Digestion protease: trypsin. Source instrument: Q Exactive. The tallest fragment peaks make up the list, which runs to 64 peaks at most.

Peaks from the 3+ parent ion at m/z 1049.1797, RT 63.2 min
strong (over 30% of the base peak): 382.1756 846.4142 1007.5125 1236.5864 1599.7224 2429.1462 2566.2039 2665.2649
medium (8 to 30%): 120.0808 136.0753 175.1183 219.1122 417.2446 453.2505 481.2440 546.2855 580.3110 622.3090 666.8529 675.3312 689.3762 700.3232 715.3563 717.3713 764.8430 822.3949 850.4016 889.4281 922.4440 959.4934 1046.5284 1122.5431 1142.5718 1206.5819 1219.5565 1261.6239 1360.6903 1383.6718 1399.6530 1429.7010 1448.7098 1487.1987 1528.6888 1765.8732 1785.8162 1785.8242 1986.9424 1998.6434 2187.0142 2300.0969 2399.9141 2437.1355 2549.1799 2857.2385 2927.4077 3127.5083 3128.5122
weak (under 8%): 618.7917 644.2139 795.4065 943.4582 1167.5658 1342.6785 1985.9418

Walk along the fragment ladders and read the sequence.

The neutral mass of the precursor (m/z 1049.1797, 3+) is 3144.517 Da.

We read the y series from the C-terminus, starting from water plus a proton (19.018):
y1 175.1183: +156.1005 = R
y3 417.2446: +242.1263 = maybe E + L/I, or K + N; order not shown
y4 546.2855: +129.0409 = E
y5 675.3312: +129.0457 = E
y6 822.3949: +147.0637 = F
y8 1007.5125: +185.1176 = maybe G + K; order not shown
y9 1122.5431: +115.0306 = D
y10 1236.5864: +114.0433 = N
y11 1399.6530: +163.0666 = Y
y12 1528.6888: +129.0358 = E
y13 1599.7224: +71.0336 = A
y15 1785.8242: +186.1018 = maybe S + V; order not shown
y17 1985.9418: +200.1176 = maybe L/I + S, or T + V; order not shown
y19 2187.0142: +201.0724 = maybe N + S; order not shown
y20 2300.0969: +113.0827 = L/I
y21 2429.1462: +129.0493 = E
y22 2566.2039: +137.0577 = H
y23 2665.2649: +99.0610 = V
y25 2927.4077: +262.1428 = maybe V + Y; order not shown
End of the y ladder to MH+: 218.12 = maybe A + F; order not shown

b series, read from the N-terminus, beginning at a proton (1.007):
b2 219.1122: +218.1049 = maybe A + F; order not shown
b3 382.1756: +163.0634 = Y
b4 481.2440: +99.0684 = V
b5 580.3110: +99.0670 = V
b6 717.3713: +137.0603 = H
b7 846.4142: +129.0429 = E
b8 959.4934: +113.0792 = L/I
b9 1046.5284: +87.0350 = S
b11 1261.6239: +215.0955 = maybe N + T, or Q + S; order not shown
b12 1360.6903: +99.0664 = V

The complement of y 1985.9418 lies 114.06 from b 1046.5284: N
The complement of y 1985.9418 lies 101.03 from b 1261.6239: T

Sequence with mass gaps: [218.1049]YVVHELSNTV[186.1018]AEYND[185.1176]FEE[242.1263]R. L = Leu or Ile.

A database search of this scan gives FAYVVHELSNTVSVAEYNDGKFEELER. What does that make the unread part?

218.1049 Da is FA, whose residues add up to 218.106.
186.1018 Da is SV, whose residues add up to 186.100.
185.1176 Da is GK, whose residues add up to 185.116.
242.1263 Da is LE, whose residues add up to 242.127.
Total: 3144.504 Da calculated, 3144.517 Da from the precursor.

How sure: almost certain, 99%
Annotated peaks: 2566.20 [y22]; 1599.72 [y13]; 382.18 [b3]; 2665.26 [y23]; 1236.59 [y10]; 1007.51 [y8]; 846.41 [b7]; 2429.15 [y21]; 1528.69 [y12]; 822.39 [y6]; 717.37 [b6]; 2187.01 [y19]; 2300.10 [y20]; 1399.65 [y11]; 622.31 [b11-H2O++]; 2927.41 [y25]; 481.24 [b4]; 1046.53 [b9]; 453.25 [a4]; 1429.70 [b13-H2O]; 1785.82 [y15]; 959.49 [b8]; 1122.54 [y9]; 715.36 [b13-H2O++]; 1261.62 [b11]; 1986.94 [y17 isotope]; 580.31 [b5]; 2549.18 [y22-NH3]; 1142.57 [b10-H2O]; 675.33 [y5]; 175.12 [y1]; 689.38 [a6]; 1219.56 [y10-NH3]; 219.11 [b2]; 764.84 [y12++]; 417.24 [y3]; 546.29 [y4]; 1360.69 [b12]; 120.08 [imm(F)]; 136.08 [imm(Y)]; 700.32 [y11++]; 1342.68 [b12-H2O]; 618.79 [y10++]; 1985.94 [y17]